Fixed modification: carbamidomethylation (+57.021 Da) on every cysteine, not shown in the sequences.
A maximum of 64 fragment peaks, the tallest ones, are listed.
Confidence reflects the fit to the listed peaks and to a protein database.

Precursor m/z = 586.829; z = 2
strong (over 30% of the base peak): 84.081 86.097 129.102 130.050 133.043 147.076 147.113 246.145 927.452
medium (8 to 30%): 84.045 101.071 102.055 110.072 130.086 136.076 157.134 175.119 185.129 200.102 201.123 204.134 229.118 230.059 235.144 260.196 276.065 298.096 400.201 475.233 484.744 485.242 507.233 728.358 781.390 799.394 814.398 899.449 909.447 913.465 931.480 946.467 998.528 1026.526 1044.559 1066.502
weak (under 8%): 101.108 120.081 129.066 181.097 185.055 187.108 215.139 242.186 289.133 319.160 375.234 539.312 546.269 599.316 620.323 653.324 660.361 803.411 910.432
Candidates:
1) KLQEADEVLK [65%]
2) KLQEADEVIK [35%]
Precursor neutral mass: 1171.643 Da
Identified fragments, assuming the first: 129.102: y(1)-H2O+; 86.097: imm L/I; 84.081: imm K-NH3; 147.113: y(1)+; 101.071: imm Q; 84.045: imm E-H2O; 102.055: imm E; 130.086: y(1)-NH3+; 260.196: y(2)+; 913.465: b(8)+; 1044.559: y(9)+; 931.480: y(8)+; 814.398: b(7)+; 803.411: y(7)+; 242.186: b(2)+; 101.108: a(1)+

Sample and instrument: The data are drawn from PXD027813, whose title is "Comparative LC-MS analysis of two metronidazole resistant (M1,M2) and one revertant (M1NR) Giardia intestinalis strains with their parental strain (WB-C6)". Derived from Giardia lamblia ATCC 50803. Sample conditions: material: trophozoite cells; medium: TYI-S-33; strain: WB-C6; genotype: parental, metronidazole sensitive. Protease: trypsin. Run on Q Exactive Plus, fragmented with HCD.